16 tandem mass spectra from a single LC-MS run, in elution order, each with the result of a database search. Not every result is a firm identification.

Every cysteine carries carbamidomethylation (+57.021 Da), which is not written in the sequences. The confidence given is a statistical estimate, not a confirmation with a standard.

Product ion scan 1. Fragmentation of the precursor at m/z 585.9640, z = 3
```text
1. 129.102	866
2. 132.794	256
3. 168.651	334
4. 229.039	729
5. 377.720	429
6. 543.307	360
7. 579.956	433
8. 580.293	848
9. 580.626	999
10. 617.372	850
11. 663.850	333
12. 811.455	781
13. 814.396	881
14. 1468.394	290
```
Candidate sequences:
#1 KGDECELLGHSKNIR (0.90)
Assignments:
377.720,y6^2
579.956,prec-18^3
580.293,prec-17^3
580.626,prec-17^3+i
617.372,y5
663.850,y11^2
811.455,y7
814.396,y14^2

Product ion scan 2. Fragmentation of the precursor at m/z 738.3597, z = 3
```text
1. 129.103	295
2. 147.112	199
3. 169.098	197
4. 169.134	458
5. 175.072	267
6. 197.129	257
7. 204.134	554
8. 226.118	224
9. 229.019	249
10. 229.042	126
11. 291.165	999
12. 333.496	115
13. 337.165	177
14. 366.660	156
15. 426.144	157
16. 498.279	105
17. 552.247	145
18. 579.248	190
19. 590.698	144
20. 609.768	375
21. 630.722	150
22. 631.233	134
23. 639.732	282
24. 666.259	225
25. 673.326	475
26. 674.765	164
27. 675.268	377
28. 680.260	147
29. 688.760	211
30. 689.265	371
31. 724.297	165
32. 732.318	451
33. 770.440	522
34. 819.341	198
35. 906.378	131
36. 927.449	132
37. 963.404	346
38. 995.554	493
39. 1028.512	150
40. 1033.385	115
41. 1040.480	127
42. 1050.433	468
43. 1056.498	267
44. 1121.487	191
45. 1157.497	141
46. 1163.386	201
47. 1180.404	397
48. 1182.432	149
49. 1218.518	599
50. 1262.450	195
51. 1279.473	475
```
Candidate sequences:
#1 KLIAGAESPQPASGSSPSEEDR (0.90)
Assignments:
169.134,b3-18^2
366.660,y6^2
498.279,b10^2
609.768,y12^2
732.318,y6
770.440,b8
819.341,y7
906.378,y8
963.404,y9
995.554,b10
1050.433,y10
1121.487,y11
1218.518,y12

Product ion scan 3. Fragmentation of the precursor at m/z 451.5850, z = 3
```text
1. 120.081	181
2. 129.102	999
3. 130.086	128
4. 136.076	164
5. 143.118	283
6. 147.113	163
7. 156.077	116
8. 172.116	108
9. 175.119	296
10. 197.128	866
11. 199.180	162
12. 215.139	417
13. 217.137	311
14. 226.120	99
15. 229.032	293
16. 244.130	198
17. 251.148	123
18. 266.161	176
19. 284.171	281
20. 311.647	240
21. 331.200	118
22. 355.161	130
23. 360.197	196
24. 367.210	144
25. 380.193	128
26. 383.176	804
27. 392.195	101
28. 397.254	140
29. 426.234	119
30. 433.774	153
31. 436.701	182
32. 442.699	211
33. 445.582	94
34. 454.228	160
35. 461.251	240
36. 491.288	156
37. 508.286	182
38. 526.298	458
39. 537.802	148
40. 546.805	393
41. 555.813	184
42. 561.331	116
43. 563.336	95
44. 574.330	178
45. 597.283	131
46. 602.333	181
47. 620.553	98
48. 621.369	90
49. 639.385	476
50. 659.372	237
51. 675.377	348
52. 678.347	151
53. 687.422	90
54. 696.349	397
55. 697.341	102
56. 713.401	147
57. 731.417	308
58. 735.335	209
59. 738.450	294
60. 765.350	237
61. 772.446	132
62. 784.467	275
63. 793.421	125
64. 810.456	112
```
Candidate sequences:
#1 ELEDKVIELHK (0.99)
Assignments:
129.102,y1-18
130.086,y1-17
147.113,y1
215.139,a2
266.161,y2-18
284.171,y2
380.193,internal ELH
397.254,y3
433.774,y7^2
445.582,prec-18^3
491.288,y8^2
508.286,y4-18
526.298,y4
546.805,y9-18^2
555.813,y9^2
597.283,b5-18
621.369,y5-18
639.385,y5
696.349,b6-18
697.341,b6-17
738.450,y6

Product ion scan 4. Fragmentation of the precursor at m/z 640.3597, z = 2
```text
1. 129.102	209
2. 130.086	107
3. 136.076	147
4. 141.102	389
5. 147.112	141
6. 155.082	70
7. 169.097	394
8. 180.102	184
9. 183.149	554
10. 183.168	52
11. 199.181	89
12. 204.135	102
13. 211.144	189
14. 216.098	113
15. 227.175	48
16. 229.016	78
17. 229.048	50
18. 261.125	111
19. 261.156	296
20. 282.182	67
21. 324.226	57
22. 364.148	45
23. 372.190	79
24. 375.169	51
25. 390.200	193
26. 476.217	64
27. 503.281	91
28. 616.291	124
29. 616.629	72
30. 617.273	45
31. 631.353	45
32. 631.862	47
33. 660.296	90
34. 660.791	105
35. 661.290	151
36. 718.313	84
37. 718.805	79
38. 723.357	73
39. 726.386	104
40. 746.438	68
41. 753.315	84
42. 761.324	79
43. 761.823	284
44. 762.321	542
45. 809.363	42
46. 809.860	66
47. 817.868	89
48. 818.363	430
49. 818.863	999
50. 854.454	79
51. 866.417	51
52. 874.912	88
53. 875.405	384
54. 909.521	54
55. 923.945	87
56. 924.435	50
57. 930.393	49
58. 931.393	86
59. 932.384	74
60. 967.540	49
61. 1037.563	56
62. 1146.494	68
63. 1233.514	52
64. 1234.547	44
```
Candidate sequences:
#1 QALLQGTQPAPR (0.70)
#2 other (0.30)
Assignments:
631.353,prec-18^2
726.386,y7
854.454,y8
967.540,y9

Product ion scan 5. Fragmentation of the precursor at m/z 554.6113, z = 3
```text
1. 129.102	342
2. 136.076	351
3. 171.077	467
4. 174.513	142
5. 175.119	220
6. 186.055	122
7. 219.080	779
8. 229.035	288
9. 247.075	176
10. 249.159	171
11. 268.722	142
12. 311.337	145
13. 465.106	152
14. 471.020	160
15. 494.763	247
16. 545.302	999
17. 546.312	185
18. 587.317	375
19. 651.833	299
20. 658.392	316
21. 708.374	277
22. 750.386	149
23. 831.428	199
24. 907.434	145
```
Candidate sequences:
#1 DMLEGQDSKLPSSVR (0.90)
Assignments:
175.119,y1
219.080,a2
247.075,b2
545.302,y5
587.317,y11^2
651.833,y12^2
658.392,y6
708.374,y13^2

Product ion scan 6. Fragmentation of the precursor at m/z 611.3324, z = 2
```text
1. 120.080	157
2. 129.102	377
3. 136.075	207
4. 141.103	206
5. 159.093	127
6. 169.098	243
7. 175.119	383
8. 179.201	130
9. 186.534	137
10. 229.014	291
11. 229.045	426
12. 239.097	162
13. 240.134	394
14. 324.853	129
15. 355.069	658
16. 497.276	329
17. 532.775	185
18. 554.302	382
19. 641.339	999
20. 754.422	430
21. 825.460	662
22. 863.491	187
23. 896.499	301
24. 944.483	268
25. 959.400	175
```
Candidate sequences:
#1 LDPAALSPANPR (0.99)
Assignments:
141.103,internal PA-28
169.098,internal PA
175.119,y1
240.134,internal PAA
497.276,y10^2
554.302,y5
641.339,y6
754.422,y7
825.460,y8
896.499,y9

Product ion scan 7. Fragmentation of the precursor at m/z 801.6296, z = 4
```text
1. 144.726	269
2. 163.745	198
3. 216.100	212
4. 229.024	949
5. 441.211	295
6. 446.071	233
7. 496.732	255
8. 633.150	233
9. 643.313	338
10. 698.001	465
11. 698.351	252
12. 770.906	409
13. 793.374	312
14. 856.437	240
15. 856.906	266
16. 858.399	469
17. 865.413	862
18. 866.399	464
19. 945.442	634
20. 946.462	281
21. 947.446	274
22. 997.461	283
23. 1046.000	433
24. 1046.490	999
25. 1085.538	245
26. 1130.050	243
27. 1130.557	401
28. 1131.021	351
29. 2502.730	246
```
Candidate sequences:
#1 AGDRGSVSQSPAPTYPSDSHYTSLEQNVPR (0.60)
#2 other (0.40)
Assignments:
216.100,a3
643.313,b7
856.906,y15-17^2
858.399,b9
865.413,y15^2
945.442,b10
997.461,y17^2
1046.000,y18^2
1130.050,y20^2
1130.557,y20^2+i

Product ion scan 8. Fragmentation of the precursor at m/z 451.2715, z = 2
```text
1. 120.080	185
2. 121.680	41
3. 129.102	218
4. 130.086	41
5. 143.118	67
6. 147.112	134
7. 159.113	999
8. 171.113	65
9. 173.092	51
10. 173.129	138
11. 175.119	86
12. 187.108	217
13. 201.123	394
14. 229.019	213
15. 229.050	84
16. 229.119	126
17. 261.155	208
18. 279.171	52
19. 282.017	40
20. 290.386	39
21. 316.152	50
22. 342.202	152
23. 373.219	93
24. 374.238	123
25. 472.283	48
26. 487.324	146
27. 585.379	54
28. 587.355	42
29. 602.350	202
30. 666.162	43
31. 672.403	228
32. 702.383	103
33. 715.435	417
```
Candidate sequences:
#1 SVIDIINK (0.99)
Assignments:
129.102,y1-18
130.086,y1-17
147.112,y1
159.113,a2
187.108,b2
201.123,internal ID-28
229.119,internal ID
261.155,y2
342.202,internal IDI
374.238,y3
487.324,y4
602.350,y5
715.435,y6

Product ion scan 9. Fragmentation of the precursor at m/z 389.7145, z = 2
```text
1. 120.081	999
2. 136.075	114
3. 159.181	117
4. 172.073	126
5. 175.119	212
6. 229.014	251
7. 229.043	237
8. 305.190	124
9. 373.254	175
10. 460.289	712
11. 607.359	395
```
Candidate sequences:
#1 NGSVFVR (0.80)
#2 other (0.20)
Assignments:
120.081,imm. F
172.073,b2
175.119,y1
607.359,y5

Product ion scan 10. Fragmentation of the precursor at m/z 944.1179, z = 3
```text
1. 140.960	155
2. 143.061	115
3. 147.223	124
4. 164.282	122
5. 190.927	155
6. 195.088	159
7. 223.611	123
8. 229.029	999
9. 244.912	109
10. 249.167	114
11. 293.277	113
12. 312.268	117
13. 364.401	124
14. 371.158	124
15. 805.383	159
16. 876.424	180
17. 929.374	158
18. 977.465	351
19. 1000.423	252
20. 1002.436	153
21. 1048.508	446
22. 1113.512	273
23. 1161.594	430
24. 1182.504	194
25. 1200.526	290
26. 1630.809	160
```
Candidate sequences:
#1 GHSTCLSEGALSPDGTVLATASHDGYVK (0.90)
Assignments:
195.088,b2
371.158,internal PDGT
805.383,y7
876.424,y8
929.374,b9
977.465,y9
1000.423,b10
1048.508,y10
1113.512,b11
1161.594,y11
1182.504,b12-18
1200.526,b12
1630.809,y16

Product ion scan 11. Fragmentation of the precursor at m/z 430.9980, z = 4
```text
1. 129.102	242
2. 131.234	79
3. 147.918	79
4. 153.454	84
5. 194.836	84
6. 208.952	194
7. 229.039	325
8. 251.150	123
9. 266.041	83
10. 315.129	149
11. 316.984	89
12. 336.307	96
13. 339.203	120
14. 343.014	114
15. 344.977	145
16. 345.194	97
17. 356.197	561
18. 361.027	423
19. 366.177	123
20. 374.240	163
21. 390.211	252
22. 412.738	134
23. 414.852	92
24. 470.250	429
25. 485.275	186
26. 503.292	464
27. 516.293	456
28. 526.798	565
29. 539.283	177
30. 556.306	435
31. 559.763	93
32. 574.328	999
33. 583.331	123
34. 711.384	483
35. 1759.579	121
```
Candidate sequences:
#1 SVVVNGIDLLENVPPR (0.85)
#2 other (0.15)
Assignments:
356.197,y6^2
412.738,y7^2
526.798,y9^2
539.283,b6-17
556.306,b6
574.328,y10-18^2
583.331,y10^2
711.384,y6

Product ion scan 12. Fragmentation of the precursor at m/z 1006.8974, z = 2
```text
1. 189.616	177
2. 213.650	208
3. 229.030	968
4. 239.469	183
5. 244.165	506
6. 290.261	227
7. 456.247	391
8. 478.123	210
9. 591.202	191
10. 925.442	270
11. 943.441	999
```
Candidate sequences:
#1 SCDDLLNDDCDSFPDPK (0.90)
Assignments:
244.165,y2
456.247,y4
478.123,b4
591.202,b5

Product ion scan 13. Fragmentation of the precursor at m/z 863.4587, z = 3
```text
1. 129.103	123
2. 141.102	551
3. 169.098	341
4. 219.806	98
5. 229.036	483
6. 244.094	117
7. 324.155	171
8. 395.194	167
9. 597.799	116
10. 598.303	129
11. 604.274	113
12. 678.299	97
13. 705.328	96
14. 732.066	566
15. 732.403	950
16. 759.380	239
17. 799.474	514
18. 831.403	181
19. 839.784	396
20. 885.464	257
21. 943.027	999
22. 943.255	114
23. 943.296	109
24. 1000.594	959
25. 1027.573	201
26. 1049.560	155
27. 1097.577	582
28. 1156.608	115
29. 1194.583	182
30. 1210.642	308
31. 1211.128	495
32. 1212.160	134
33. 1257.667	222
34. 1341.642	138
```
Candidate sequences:
#1 APPEPPDPGAPRPPPDPGPLPLPGPR (0.60)
#2 other (0.40)
Assignments:
141.102,a2
169.098,b2
324.155,internal PPE
395.194,b4
839.784,y25^3
943.027,y19^2
1000.594,y10
1210.642,y24^2

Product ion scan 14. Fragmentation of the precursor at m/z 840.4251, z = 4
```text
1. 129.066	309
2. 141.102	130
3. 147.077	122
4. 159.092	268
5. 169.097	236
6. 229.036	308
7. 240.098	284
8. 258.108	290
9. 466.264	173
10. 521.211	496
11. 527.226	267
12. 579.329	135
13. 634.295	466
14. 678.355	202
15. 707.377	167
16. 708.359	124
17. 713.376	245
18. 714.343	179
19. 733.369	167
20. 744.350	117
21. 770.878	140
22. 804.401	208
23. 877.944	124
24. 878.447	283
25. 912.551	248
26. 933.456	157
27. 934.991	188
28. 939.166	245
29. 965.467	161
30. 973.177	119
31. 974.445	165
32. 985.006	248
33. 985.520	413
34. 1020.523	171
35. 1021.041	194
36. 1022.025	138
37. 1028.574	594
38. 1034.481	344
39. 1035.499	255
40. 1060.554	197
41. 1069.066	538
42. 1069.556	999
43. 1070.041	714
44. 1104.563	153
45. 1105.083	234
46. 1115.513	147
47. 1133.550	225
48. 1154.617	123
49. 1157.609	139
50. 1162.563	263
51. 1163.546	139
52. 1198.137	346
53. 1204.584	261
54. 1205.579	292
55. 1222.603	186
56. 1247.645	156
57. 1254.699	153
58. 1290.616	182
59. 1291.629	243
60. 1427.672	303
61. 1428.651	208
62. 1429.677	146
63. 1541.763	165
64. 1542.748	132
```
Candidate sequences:
#1 EQWTPSHVSVAPATLTILHQQTEAVLGECR (0.99)
Assignments:
141.102,internal AP-28
159.092,imm. W
169.097,internal AP
240.098,b2-18
258.108,b2
521.211,y4
527.226,b4-18
634.295,y5
714.343,y12^2
733.369,y6
770.878,y13^2
804.401,y7
877.944,y15^2
933.456,y8
985.006,y17^2
1020.523,y18^2
1034.481,y9
1060.554,y19-17^2
1069.066,y19^2
1104.563,y20^2
1133.550,b10-18
1162.563,y10
1204.584,b11-18
1205.579,b11-17
1222.603,b11
1290.616,y11
1291.629,y11+i
1427.672,y12

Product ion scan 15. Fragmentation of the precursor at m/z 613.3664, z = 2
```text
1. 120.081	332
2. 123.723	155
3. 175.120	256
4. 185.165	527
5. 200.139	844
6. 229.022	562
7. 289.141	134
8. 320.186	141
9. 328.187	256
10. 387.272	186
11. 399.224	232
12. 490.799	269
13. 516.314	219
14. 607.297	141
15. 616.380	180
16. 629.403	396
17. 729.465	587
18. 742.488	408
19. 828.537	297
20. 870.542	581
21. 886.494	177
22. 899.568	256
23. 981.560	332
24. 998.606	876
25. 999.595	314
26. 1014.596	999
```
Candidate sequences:
#1 NIQQLIELVR (0.99)
Assignments:
175.120,y1
200.139,a2
387.272,y3
490.799,y8-18^2
516.314,y4
629.403,y5
742.488,y6
870.542,y7
998.606,y8

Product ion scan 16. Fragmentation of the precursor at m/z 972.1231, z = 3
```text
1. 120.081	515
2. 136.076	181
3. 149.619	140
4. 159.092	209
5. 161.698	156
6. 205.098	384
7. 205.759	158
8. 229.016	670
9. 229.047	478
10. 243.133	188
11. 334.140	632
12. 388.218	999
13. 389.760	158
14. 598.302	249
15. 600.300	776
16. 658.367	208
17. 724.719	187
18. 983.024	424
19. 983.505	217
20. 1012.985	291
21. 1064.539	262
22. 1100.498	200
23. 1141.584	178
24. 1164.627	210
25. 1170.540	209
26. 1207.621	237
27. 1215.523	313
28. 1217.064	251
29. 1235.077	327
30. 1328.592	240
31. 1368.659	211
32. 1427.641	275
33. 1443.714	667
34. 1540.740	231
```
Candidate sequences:
#1 FGELEGWAPSHYLVLDENEQPDPSGK (0.90)
Assignments:
120.081,imm. F
136.076,imm. Y
159.092,imm. W
205.098,b2
243.133,internal EL
334.140,b3
388.218,y4
598.302,internal PSHYL
600.300,y6
1012.985,y18^2
1100.498,y10
1215.523,y11
1328.592,y12
1427.641,y13
1540.740,y14

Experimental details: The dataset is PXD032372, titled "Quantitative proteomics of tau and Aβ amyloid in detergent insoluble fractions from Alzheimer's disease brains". The sample material stems from Homo sapiens. Recorded for this sample: material: frontal cortex; clinical group: Alzheimer's disease. Digestion enzyme: trypsin. Measured on Orbitrap Eclipse (HCD).